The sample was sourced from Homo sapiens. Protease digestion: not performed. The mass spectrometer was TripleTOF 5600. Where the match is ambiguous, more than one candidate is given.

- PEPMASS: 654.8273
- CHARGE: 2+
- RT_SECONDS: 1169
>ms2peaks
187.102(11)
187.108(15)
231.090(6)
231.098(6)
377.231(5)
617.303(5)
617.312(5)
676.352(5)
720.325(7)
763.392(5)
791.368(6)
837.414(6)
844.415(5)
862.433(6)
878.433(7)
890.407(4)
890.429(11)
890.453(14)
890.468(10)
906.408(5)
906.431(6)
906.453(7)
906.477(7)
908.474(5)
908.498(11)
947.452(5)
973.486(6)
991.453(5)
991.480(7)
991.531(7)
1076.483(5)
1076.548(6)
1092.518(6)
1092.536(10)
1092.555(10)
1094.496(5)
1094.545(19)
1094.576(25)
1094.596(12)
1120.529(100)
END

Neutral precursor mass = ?
First m/z − 1.00728, then × 2: 1307.640 Da.

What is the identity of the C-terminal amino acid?
G, glycine.

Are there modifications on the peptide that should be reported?
No.

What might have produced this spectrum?
- DVGEYRAVTELG, probability 99%

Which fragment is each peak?
y8	908.474
y10	1094.545
b6	720.325
b7	791.368
b8	890.429
b9	991.480
b10	1120.529
b11++	617.312
y8-H2O	890.468
y10-H2O	1076.548
b9-H2O	973.486
a2	187.108
a8	862.433
a10	1092.536
internal TE	231.098

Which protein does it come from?
HLA class II histocompatibility antigen, DR beta 3 chain (HLA-DRB3, P79483), residues 72 to 83; number of other genes with the same peptide: 1.

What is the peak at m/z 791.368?
m/z 791.368 = b7; the first 7 residues (DVGEYRA), charge 1+.